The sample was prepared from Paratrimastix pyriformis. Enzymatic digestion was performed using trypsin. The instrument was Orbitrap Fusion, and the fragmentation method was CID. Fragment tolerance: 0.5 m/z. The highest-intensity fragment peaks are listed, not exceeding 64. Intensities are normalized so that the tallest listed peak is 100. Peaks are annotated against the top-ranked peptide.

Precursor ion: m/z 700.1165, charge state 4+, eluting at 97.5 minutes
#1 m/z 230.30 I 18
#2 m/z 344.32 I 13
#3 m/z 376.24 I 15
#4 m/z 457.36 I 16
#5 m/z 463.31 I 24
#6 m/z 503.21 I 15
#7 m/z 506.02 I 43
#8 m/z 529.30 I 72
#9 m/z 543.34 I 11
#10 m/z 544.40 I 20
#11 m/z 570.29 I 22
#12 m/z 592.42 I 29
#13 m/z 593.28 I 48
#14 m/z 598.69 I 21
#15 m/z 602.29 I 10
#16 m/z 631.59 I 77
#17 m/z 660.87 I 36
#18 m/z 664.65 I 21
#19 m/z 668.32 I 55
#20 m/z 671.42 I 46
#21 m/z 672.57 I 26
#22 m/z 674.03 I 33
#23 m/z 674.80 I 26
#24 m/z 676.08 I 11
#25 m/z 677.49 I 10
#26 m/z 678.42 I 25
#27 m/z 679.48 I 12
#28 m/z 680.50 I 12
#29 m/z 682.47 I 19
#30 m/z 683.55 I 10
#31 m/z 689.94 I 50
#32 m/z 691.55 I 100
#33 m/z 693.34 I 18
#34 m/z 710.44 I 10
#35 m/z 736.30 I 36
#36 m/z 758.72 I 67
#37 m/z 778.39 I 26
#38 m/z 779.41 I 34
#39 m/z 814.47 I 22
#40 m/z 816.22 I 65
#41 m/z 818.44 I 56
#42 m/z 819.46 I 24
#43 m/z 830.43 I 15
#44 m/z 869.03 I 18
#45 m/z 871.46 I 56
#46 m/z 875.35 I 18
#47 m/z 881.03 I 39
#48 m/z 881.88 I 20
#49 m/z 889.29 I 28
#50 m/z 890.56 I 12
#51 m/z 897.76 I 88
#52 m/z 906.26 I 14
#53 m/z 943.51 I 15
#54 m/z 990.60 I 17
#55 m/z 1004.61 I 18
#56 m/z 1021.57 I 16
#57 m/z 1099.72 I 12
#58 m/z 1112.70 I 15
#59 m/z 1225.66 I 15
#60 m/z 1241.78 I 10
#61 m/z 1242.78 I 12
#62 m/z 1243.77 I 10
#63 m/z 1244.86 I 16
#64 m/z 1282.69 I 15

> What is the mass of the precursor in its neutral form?
2796.437 Da; that is (m/z − 1.00728) times 4.

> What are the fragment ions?
376.24 = y1+ +K[+229.1629]; 463.31 = y2+ +S; 592.42 = y3+ +E; 778.39 = y5+ +GE; 906.26 = y6+ +Q; 1021.57 = y7+ +D; 689.94 = y8++ +K[+229.1629]; 758.72 = y9++ +H; 506.02 = y9+++; 816.22 = y10++ +D; 544.40 = y10+++; 897.76 = y11++ +Y; 990.60 = y12++ +W; 660.87 = y12+++; 543.34 = b3+ +[+229.1629]-EAL; 671.42 = b4+ +Q; 818.44 = b5+ +F; 1004.61 = b6+ +W; 1282.69 = b8+ +YD; 710.44 = b9++ +H; 593.28 = b10+++ +K[+229.1629]; 631.59 = b11+++ +D; 674.03 = b12+++ +Q; 693.34 = b13+++ +G; 736.30 = b14+++ +E; 779.41 = b15+++ +E; 672.57 = b4+ isotope; 819.46 = b5+ isotope

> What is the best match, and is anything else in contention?
[+229.1629]-EALQFWYDHK[+229.1629]DQGEESK[+229.1629] (confidence 0.99)

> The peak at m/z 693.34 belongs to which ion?
m/z 693.34 = b13+++; the first 13 residues (EALQFWYDHKDQG), charge 3+.

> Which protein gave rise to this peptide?
pyruvate dehydrogenase (NADP(+)) (B0F472), residues 915 to 931; the same sequence is also encoded elsewhere (other genes: 1).

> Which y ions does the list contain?
y1, y2, y3, y5, y6, y7, y8, y9, y10, y11 and y12.

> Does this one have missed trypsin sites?
Cleavage was missed after K10, for a total of 1.